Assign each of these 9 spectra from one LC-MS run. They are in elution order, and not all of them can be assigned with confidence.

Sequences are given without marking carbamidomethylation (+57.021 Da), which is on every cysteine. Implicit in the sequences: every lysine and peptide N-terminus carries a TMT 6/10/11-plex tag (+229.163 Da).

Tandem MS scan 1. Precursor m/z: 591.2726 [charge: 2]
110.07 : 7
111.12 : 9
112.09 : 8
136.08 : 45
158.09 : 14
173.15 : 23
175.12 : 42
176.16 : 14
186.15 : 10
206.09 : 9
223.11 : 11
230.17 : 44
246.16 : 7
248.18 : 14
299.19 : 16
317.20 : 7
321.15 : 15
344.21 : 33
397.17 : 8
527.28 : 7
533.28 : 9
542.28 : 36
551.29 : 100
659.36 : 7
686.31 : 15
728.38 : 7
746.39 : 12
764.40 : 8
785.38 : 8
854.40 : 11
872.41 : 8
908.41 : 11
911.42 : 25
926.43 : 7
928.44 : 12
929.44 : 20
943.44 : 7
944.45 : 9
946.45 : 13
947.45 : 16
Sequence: S(+79.97)VSSSSYR (99%)
Modifications: phosphorylation on S1
Peak labels:
* 112.09 = imm. R-17
* 136.08 = imm. Y
* 158.09 = y1-17
* 175.12 = y1
* 230.17 = tag ion
* 321.15 = y2-17
* 397.17 = b1
* 542.28 = precursor-98^2+
* 659.36 = b5-98
* 686.31 = y6
* 746.39 = b6-98
* 785.38 = y7

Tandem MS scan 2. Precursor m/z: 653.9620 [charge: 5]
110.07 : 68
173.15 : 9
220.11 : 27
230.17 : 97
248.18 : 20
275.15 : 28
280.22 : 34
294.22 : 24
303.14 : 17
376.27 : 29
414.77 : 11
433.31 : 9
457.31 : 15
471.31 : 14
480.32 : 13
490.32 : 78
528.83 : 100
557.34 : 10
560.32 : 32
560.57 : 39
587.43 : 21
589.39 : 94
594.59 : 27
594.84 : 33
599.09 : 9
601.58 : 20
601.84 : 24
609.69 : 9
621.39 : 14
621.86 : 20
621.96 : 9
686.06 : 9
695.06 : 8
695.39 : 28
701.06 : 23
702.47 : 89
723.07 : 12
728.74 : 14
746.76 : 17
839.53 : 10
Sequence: KPSGLNGEAS(+79.97)KSQEM(+15.99)VHLVNK (45%); KPSGLNGEASKS(+79.97)QEM(+15.99)VHLVNK (45%)
Too few site-determining ions to place the modification firmly.
Peak labels under the best match:
* 110.07 = imm. H
* 230.17 = tag ion
* 294.22 = b1^2+
* 376.27 = y1
* 414.77 = b4^2+
* 471.31 = b5^2+
* 490.32 = y2
* 587.43 = b1
* 589.39 = y3
* 702.47 = y4
* 839.53 = y5

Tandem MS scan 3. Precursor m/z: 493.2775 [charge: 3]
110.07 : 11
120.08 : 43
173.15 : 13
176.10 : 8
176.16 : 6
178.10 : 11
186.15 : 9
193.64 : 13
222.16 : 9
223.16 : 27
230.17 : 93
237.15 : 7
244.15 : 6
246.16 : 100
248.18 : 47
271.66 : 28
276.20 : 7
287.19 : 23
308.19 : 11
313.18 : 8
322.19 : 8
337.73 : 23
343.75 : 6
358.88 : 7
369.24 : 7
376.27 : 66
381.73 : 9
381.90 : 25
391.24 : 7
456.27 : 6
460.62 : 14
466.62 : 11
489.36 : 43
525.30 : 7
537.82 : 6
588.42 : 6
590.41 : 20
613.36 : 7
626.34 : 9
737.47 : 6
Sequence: RSS(+79.97)TFTLK (90%)
Modifications: phosphorylation on S3
Peak labels:
* 120.08 = imm. F
* 193.64 = b1^2+
* 230.17 = tag ion
* 237.15 = b2^2+
* 271.66 = b3-98^2+
* 322.19 = b4-98^2+
* 369.24 = y4^2+
* 376.27 = y1
* 456.27 = b2-17
* 460.62 = precursor-98^3+
* 489.36 = y2
* 590.41 = y3
* 737.47 = y4

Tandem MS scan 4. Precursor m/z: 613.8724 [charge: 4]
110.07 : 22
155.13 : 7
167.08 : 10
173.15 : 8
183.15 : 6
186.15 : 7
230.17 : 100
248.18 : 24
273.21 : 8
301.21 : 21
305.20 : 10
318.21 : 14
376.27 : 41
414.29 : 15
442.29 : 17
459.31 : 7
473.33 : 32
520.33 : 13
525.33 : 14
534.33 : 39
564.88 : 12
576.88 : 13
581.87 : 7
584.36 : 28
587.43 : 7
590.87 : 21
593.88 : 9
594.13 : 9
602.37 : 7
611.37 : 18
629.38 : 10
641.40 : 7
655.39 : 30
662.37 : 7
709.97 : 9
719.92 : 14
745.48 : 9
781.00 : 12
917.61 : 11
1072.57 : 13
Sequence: AITS(+79.97)PLAAGSKPSKK (85%); AIT(+79.97)SPLAAGSKPSKK (10%)
Too few site-determining ions to place the modification firmly.
Modifications: phosphorylation on S4
Peak labels under the best match:
* 230.17 = tag ion
* 273.21 = a1
* 301.21 = b1
* 376.27 = y1
* 414.29 = b2
* 459.31 = y4^2+
* 584.36 = b4-98
* 629.38 = internal SKPS
* 709.97 = y7^2+
* 745.48 = y8^2+
* 781.00 = y9^2+
* 917.61 = y4

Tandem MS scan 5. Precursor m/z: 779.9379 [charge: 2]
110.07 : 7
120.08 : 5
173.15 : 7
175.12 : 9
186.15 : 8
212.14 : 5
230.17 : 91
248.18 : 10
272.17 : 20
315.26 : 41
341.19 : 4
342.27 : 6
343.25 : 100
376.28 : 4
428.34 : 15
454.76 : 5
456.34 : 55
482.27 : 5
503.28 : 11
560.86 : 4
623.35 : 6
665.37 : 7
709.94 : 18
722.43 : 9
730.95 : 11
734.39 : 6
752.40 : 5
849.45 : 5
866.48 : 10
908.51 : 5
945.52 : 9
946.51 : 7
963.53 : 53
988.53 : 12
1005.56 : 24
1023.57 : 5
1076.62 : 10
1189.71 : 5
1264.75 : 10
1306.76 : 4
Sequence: LLPPVGTGRS(+79.97)PR (98%)
Modifications: phosphorylation on S10
Peak labels:
* 175.12 = y1
* 230.17 = tag ion
* 272.17 = y2
* 315.26 = a1
* 341.19 = y3-98
* 343.25 = b1
* 428.34 = a2
* 454.76 = y9-98^2+
* 456.34 = b2
* 503.28 = y10-98^2+
* 560.86 = b9^2+
* 730.95 = precursor-98^2+
* 908.51 = y9-98
* 1005.56 = y10-98
* 1189.71 = b10-98

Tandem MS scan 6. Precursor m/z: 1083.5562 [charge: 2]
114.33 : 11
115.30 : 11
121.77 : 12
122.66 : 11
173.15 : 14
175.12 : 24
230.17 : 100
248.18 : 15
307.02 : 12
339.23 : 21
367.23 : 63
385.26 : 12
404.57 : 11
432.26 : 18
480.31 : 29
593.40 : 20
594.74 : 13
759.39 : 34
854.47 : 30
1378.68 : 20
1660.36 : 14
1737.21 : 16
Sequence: HIISATSLSTS(+79.97)PTELGSR (55%); HIISATS(+79.97)LSTSPTELGSR (10%); HIISATSLS(+79.97)TSPTELGSR (10%); HIIS(+79.97)ATSLSTSPTELGSR (5%)
Too few site-determining ions to place the modification firmly.
Peak labels under the best match:
* 175.12 = y1
* 230.17 = tag ion
* 339.23 = a1
* 367.23 = b1
* 432.26 = y4
* 480.31 = b2
* 593.40 = b3
* 759.39 = y7

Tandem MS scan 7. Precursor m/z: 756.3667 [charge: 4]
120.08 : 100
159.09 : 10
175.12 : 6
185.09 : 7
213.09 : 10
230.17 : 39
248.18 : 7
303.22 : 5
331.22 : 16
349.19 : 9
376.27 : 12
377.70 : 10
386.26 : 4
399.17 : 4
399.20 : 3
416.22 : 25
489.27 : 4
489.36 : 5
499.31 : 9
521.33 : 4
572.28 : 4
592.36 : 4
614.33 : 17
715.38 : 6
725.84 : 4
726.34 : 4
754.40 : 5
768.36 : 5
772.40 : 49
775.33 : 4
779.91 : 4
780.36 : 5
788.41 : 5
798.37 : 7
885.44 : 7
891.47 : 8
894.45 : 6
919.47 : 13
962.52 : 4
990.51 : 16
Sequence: TPADTGFAFPDWAYKPESS(+79.97)PGSR (75%); TPADTGFAFPDWAYKPES(+79.97)SPGSR (20%)
Too few site-determining ions to place the modification firmly.
Peak labels under the best match:
* 120.08 = imm. F
* 159.09 = imm. W
* 175.12 = y1
* 185.09 = internal PD-28
* 213.09 = internal PD
* 230.17 = tag ion
* 303.22 = a1
* 331.22 = b1
* 399.17 = internal PDW
* 399.20 = y4-17
* 416.22 = y4
* 499.31 = b3
* 521.33 = internal YK
* 572.28 = y6-98
* 592.36 = internal AYK
* 614.33 = b4
* 715.38 = b5
* 772.40 = b6
* 788.41 = y12-98^2+
* 798.37 = y8-98
* 891.47 = a7
* 894.45 = y14-98^2+
* 919.47 = b7
* 962.52 = a8
* 990.51 = b8

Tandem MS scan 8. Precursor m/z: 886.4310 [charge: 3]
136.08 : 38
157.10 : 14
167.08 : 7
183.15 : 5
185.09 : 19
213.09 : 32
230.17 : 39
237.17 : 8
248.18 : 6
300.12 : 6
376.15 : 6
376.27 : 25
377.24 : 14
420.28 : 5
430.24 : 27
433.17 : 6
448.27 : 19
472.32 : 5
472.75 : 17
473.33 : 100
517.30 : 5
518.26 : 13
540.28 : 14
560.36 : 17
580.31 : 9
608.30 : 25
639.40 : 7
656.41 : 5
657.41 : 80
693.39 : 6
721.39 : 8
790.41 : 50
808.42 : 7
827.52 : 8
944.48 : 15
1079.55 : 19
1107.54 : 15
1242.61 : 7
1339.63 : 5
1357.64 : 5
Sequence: FACLS(+79.97)PGYYSPDYGLPSPK (98%)
Modifications: phosphorylation on S5
Peak labels:
* 136.08 = imm. Y
* 157.10 = internal SP-28
* 167.08 = internal SP-18
* 185.09 = internal SP
* 213.09 = internal PD
* 230.17 = tag ion
* 237.17 = y2^2+
* 300.12 = internal SPD
* 376.15 = internal PDY
* 376.27 = y1
* 377.24 = b1
* 420.28 = a2
* 433.17 = internal PDYG
* 448.27 = b2
* 473.33 = y2
* 560.36 = y3
* 580.31 = a3
* 608.30 = b3
* 639.40 = y4-18
* 657.41 = y4
* 693.39 = a4
* 721.39 = b4
* 790.41 = b5-98
* 827.52 = y6
* 944.48 = b7-98
* 1107.54 = b8-98
* 1357.64 = b10-98

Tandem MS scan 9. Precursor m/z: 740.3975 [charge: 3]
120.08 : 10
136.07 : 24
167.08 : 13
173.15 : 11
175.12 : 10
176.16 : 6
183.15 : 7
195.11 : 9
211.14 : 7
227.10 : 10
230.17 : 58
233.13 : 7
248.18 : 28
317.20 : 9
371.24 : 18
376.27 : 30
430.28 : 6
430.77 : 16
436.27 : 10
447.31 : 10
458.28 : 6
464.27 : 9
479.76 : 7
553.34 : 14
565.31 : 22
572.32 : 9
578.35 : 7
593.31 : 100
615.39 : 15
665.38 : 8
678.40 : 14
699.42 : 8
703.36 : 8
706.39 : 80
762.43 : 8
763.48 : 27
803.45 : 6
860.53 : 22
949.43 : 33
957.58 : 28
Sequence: SFELPPYTPPPILS(+79.97)PVR (99%)
Modifications: phosphorylation on S14
Peak labels:
* 120.08 = imm. F
* 136.07 = imm. Y
* 175.12 = y1
* 183.15 = internal LP-28
* 195.11 = internal PP
* 211.14 = internal LP
* 230.17 = tag ion
* 317.20 = b1
* 371.24 = y3
* 430.77 = y8-98^2+
* 436.27 = a2
* 464.27 = b2
* 479.76 = y8^2+
* 553.34 = y5-98
* 565.31 = a3
* 593.31 = b3
* 678.40 = a4
* 706.39 = b4
* 763.48 = y7-98
* 803.45 = b5
* 860.53 = y8-98
* 957.58 = y9-98

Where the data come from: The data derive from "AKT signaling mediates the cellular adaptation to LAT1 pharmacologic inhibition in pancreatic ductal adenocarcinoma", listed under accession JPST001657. This sample is of Homo sapiens origin. The peptides come from proteins digested with trypsin. Source instrument: Q Exactive.